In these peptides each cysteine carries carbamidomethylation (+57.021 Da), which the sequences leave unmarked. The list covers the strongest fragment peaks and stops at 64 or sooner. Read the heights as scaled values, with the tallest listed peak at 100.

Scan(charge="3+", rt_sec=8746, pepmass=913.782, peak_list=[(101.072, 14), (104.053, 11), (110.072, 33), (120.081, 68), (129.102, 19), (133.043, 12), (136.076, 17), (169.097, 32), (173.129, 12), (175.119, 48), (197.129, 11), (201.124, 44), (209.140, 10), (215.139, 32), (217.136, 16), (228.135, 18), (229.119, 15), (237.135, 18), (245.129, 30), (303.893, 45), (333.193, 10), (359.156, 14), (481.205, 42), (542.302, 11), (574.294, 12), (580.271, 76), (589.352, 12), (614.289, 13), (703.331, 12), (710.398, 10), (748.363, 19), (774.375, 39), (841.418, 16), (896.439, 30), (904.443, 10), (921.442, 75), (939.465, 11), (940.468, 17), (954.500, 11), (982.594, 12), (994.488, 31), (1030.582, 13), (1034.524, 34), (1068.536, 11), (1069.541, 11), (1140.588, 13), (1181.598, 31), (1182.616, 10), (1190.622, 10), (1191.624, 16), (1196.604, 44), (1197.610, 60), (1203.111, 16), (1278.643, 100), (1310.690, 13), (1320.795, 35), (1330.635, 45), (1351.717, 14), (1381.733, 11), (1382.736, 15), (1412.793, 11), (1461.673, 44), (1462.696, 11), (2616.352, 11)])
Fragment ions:
175.119,y1
574.294,y5
703.331,y6
774.375,y7
921.442,y8
1034.524,y9
1181.598,y10
1278.643,y11
614.289,b6
841.418,b8
954.500,b9
1068.536,b10
1330.635,b12
1461.673,b13
1197.610,b11-H2O
129.102,a2
201.124,int. EV-CO
228.135,int. VQ
229.119,int. EV
245.129,int. PF
101.072,imm. Q
104.053,imm. M
120.081,imm. F
1069.541,b10 M+1
Best candidate: GVREGDVQLNFDMPFIFAEVNADR
Certainty: near certain
Runners-up: -
Modified residues: none
Explained intensity: 50%
Cleavages seen: 13 of 23
Taxon: Homo sapiens
Neutral mass: 2738.324 Da
Order not shown by the fragments: G1-D6, V7-Q8, F11-D12, V20-D23

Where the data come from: Source organism: Homo sapiens. Sample details: material: stimulated saliva; extract: LysC and trypsin digest; method: nano-LC C18 reversed phase, Q Exactive HF, top12 DDA HCD. The data were collected using HCD fragmentation.